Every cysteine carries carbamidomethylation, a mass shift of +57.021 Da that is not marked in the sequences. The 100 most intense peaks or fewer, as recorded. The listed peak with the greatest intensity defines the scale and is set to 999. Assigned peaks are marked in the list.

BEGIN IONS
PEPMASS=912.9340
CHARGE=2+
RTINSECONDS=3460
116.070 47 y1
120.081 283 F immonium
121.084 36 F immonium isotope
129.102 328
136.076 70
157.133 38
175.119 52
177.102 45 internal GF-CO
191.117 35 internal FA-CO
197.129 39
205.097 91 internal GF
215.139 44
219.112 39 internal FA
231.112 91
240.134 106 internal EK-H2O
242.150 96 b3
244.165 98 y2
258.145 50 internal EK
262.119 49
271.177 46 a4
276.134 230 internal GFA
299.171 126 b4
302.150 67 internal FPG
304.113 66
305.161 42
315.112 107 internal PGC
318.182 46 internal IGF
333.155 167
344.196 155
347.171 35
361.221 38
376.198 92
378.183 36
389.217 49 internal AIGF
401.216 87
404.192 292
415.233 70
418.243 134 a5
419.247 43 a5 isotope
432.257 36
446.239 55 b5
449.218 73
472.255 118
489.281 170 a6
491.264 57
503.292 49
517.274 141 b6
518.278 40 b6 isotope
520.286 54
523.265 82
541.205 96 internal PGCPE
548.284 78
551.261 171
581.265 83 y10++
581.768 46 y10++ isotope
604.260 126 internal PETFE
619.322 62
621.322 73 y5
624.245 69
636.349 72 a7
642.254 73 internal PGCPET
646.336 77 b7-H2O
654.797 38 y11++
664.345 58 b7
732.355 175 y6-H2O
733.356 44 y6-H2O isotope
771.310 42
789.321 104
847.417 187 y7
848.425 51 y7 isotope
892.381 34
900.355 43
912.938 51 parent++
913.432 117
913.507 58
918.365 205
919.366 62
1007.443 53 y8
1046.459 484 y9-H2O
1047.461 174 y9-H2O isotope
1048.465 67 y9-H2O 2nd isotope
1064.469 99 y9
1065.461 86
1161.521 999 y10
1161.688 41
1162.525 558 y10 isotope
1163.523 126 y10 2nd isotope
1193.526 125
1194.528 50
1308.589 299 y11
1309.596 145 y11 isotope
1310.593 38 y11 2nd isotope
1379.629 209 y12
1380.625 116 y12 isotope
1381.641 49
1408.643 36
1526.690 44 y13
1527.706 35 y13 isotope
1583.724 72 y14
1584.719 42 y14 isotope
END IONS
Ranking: {"GAIGFAFPGCPETFEKP": "99%"}
Modified residues: only the fixed ones; Elemental formula: C85H121N19O24S; Monoisotopic mass: 1823.8553 Da; Precursor error: -1.0 ppm; Matched intensity: 65%; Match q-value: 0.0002; Neutral mass: 1823.853 Da; Specificity: one end was not made by the enzyme

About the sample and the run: The study tests bulk oilseed protein isolates from rapeseed, cottonseed and soybean as cheap replacements for recombinant albumin in serum-free media for bovine muscle stem cells. The isolates were characterized by shotgun proteomics to relate their protein composition to their function in culture. Conditions of this sample: organism: Glycine max; material: soybean protein isolate; extract: alkaline extraction, acid precipitation, soluble at pH 7.2, ultrafiltration 3 kDa. Digested with trypsin. MS instrument: Orbitrap Exploris 480 | fragmentation: HCD.